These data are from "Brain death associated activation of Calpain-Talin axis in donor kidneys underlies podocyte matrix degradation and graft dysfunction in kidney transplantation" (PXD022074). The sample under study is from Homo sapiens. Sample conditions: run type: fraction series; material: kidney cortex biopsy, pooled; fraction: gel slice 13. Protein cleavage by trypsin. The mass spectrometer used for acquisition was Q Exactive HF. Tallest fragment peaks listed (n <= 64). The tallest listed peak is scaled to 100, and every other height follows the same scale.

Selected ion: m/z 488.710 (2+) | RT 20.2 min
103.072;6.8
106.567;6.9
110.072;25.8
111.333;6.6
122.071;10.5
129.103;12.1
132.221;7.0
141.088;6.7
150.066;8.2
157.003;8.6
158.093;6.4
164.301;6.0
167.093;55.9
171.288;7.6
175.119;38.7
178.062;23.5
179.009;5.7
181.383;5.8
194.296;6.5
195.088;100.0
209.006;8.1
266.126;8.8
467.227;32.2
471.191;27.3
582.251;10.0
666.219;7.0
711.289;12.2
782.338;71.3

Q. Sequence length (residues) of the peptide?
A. Residues: 8.

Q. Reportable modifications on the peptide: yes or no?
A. Nope.

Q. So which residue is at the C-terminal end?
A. Arginine (R).

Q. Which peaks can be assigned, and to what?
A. 110.07: Imm-H | 158.09: y1-NH3 | 167.09: a2 | 175.12: y1 | 195.09: b2 | 266.13: b3 | 467.23: y3 | 582.25: y4 | 711.29: y5 | 782.34: y6

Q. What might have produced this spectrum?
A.
1. GHAEDYER (0.99)

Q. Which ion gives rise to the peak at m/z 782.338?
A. The peak at m/z 782.338 is assigned to y6, which represents the last 6 residues (AEDYER), charge 1+.

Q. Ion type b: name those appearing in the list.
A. b2 and b3.

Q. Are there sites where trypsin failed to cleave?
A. Missed cleavages: none.